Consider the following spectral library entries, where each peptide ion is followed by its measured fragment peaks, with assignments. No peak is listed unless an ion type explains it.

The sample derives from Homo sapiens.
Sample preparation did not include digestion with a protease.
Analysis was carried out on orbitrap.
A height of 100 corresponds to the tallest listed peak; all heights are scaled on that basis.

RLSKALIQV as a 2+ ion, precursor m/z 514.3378
72.080/18.12 (imm V)
84.045/5.90 (imm Q-NH3)
84.082/9.52 (imm K-NH3)
86.097/100.00 (imm L/I)
101.072/6.28 (imm Q)
118.087/9.90 (y1)
157.134/6.68 (AL-CO internal)
185.129/4.63 (AL internal)
199.181/7.62 (LI-CO internal)
227.176/2.90 (LI internal)
228.135/38.70 (y2-H2O)
229.119/34.52 (y2-NH3)
242.151/10.97 (IQ internal)
246.145/18.13 (y2)
269.677/7.59 (b5-H2O(2+))
335.224/14.32 (b6(2+))
391.766/9.64 (b7(2+))
446.791/7.53 (b8-H2O(2+))
447.284/3.19 (b8-NH3(2+))
505.825/11.35 (precursor-NH3(2+))
556.357/11.34 (b5)
641.448/16.44 (a6)
669.442/35.47 (b6)
754.532/35.50 (a7)
782.527/35.06 (b7)
910.586/16.35 (b8)
Reliability: 0.99

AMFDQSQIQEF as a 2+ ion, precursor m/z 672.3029
102.056/8.97 (imm E)
120.081/100.00 (imm F)
166.087/90.38 (y1)
175.091/36.04 (a2)
203.086/29.44 (b2)
216.099/18.53 (QS internal)
230.115/5.92 (QE-CO internal)
240.099/7.86 (QE-H2O internal)
242.150/21.84 (QI internal)
244.094/8.47 (DQ internal)
258.109/23.56 (QE internal)
263.103/10.97 (FD internal)
277.119/93.60 (y2-H2O)
295.129/9.63 (y2)
329.183/6.37 (SQI internal)
344.158/5.91 (QSQ internal)
350.154/5.38 (b3)
371.194/7.92 (IQE internal)
391.162/14.82 (FDQ internal)
394.142/6.51 (MFD internal)
405.178/29.64 (y3-H2O)
406.159/5.03 (y3-NH3)
423.189/7.95 (y3)
465.178/10.19 (b4)
593.242/10.74 (b5)
662.265/6.92 (b6-H2O)
791.304/6.60 (b7-NH3)
808.332/20.15 (b7)
903.410/4.63 (b8-H2O)
Reliability: 0.99

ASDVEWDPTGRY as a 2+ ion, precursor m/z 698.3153
131.082/2.67 (a2)
136.076/5.16 (imm Y)
141.066/3.49 (b2-H2O)
159.077/2.82 (b2)
159.092/2.12 (imm W)
182.082/2.07 (y1)
187.108/11.96 (DV-CO internal)
201.123/1.71 (VE-CO internal)
215.103/3.35 (DV internal)
229.119/5.73 (VE internal)
256.094/18.46 (b3-H2O)
256.128/2.05 (PTG internal)
274.104/29.08 (b3)
302.135/2.15 (SDV internal)
344.145/2.66 (DVE internal)
345.178/13.62 (a4)
373.173/5.80 (b4)
395.206/3.32 (y3)
412.230/2.79 (PTGR internal)
474.221/3.52 (a5)
484.209/2.69 (b5-H2O)
496.255/1.53 (y4)
502.214/4.98 (b5)
576.283/4.54 (y5-NH3)
593.305/100.00 (y5)
688.300/1.60 (b6)
708.332/17.83 (y6)
894.413/35.21 (y7)
1005.442/4.59 (y8-H2O)
1023.458/37.40 (y8)
1122.530/5.54 (y9)
1237.560/4.38 (y10)
Reliability: 0.99

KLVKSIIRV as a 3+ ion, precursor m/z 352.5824
84.081/100.00 (imm K-NH3)
86.097/41.91 (imm L/I)
225.160/11.67 (b2-NH3)
274.188/5.29 (y2)
324.230/4.05 (b3-NH3)
341.253/5.33 (b3)
346.908/7.50 (precursor-NH3(3+))
349.241/2.99 (y6-H2O(2+))
349.733/4.49 (y6-NH3(2+))
358.246/12.77 (y6(2+))
387.273/46.05 (y3)
407.780/3.53 (y7(2+))
428.288/3.29 (LVKS internal)
500.357/18.14 (y4)
569.384/3.39 (y5-H2O)
587.392/46.12 (y5)
715.483/19.20 (y6)
927.641/11.13 (y8)
Reliability: 0.99